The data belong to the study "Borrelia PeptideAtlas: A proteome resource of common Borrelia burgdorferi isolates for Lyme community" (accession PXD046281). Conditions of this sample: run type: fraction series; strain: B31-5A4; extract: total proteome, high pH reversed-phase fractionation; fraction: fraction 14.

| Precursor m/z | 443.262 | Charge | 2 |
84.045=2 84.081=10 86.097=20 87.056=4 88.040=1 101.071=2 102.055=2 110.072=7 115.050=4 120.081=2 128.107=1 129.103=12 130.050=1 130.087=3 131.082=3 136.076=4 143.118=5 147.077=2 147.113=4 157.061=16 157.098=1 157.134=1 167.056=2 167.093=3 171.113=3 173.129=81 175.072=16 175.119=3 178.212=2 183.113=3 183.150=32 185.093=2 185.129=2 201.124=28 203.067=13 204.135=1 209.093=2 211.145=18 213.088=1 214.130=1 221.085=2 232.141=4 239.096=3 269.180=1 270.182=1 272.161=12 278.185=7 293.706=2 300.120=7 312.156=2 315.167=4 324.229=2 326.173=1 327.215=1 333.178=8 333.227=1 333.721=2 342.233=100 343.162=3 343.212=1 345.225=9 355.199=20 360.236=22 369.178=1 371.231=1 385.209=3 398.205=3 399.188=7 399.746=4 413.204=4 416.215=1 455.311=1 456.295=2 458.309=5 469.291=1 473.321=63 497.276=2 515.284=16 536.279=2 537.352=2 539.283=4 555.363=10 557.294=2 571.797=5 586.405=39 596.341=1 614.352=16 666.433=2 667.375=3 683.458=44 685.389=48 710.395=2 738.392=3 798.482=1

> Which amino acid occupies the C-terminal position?
It is lysine (K).

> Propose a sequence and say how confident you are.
{"SLGLN[+0.9840]PRK": "98%"}

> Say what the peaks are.
84.081 imm K-NH3
86.097 imm L/I
129.103 y1-H2O
130.087 y1-NH3
147.113 y1
173.129 a2
183.113 b2-H2O
201.124 b2
326.173 internal-LN[+0.9840]P
343.212 y6++
371.231 b4
399.746 y7++
497.276 y4-H2O
515.284 y4
685.389 y6
798.482 y7